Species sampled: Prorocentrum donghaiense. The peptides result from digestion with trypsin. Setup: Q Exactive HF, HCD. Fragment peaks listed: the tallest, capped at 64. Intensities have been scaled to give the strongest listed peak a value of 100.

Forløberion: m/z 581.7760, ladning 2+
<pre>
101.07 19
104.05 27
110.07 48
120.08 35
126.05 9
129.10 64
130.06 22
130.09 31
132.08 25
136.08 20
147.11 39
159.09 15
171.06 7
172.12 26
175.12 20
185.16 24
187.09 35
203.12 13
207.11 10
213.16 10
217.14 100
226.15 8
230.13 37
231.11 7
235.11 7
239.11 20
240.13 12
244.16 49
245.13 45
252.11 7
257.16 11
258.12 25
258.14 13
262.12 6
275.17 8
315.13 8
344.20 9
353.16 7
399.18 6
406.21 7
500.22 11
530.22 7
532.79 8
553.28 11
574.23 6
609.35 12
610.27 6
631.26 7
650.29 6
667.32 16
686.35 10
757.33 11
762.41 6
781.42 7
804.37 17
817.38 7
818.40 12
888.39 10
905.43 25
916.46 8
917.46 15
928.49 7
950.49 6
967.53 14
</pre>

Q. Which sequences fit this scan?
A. AWTHNFMQK - 99%

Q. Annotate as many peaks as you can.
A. 129.10 is y1-18; 110.07 is immonium H; 147.11 is y1; 230.13 is a2; 120.08 is immonium F; 130.09 is y1-17; 104.05 is immonium M; 905.43 is y7; 258.12 is b2; 101.07 is immonium Q; 804.37 is y6; 667.32 is y5; 159.09 is immonium W; 258.14 is y2-17; 757.33 is b6; 257.16 is y2-18; 500.22 is int THNF; 553.28 is y4; 888.39 is b7; 275.17 is y2; 406.21 is y3; 353.16 is int THN; 530.22 is int HNFM; 650.29 is y5-17; 399.18 is int HNF; 610.27 is b5

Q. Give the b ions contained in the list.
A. b2, b5, b6 and b7.